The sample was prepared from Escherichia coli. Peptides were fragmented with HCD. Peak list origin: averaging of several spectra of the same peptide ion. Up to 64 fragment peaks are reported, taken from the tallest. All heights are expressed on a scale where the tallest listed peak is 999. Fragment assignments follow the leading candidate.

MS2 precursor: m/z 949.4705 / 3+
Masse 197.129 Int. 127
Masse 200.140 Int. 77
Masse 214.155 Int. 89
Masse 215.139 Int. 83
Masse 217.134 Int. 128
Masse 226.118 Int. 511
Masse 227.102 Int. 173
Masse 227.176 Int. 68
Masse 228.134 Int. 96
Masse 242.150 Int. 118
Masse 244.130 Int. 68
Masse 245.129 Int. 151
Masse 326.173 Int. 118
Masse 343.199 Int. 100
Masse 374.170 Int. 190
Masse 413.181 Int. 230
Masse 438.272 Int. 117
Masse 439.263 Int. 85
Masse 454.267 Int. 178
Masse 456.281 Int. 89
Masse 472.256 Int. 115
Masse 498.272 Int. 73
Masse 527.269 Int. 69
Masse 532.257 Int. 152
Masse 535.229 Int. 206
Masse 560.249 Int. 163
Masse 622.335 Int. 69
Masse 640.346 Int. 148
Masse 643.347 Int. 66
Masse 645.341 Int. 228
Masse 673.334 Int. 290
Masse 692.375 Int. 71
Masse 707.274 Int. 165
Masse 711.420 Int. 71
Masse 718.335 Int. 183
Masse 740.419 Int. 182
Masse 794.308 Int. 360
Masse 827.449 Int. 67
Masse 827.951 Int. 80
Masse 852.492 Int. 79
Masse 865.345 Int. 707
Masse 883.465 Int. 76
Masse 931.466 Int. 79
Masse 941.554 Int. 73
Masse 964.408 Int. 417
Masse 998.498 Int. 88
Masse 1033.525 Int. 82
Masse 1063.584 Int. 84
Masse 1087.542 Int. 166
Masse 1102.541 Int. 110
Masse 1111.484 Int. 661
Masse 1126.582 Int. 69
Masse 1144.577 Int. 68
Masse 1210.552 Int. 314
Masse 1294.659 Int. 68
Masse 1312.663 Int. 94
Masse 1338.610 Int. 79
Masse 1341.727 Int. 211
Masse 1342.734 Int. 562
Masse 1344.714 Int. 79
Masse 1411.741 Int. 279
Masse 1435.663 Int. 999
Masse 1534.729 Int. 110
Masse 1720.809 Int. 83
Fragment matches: 1435.663 = y13; 865.345 = y8; 1111.484 = y10; 226.118 = int(PQ); 964.408 = y9; 794.308 = y7; 1210.552 = y11; 673.334 = b5; 1411.741 = b11; 413.181 = int(PEW); 645.341 = a5; 535.229 = y4; 374.170 = b3; 718.335 = y13^2; 454.267 = int(PLDK); 227.102 = int(PE); 1087.542 = y19^2; 707.274 = y6; 560.249 = b4; 532.257 = a4; 245.129 = b2; 640.346 = int(PLDKW); 217.134 = a2; 197.129 = int(VP); 326.173 = int(PLD); 472.256 = int(PQVF); 1534.729 = y14; 228.134 = int(QV); 1312.663 = b10; 998.498 = b8; 1720.809 = y15; 1338.610 = y12; 200.140 = int(QV-CO); 883.465 = b7; 1126.582 = b9; 244.130 = int(DK); 1294.659 = b10-H2O
Candidate: FPEWLPLDKWVPQVFVASGDC[Carbamidomethyl]AER
Posterior probability: 99%
Alternative assignments: none
Modified residues: carbamidomethylation on C21 | Theoretical neutral mass: 2845.3898 Da | Intensity explained: 74% | Cleavages seen: 17 of 23 | Residues whose order the peaks leave open: F1-P2, P6-L7, G19-D20, C21-R24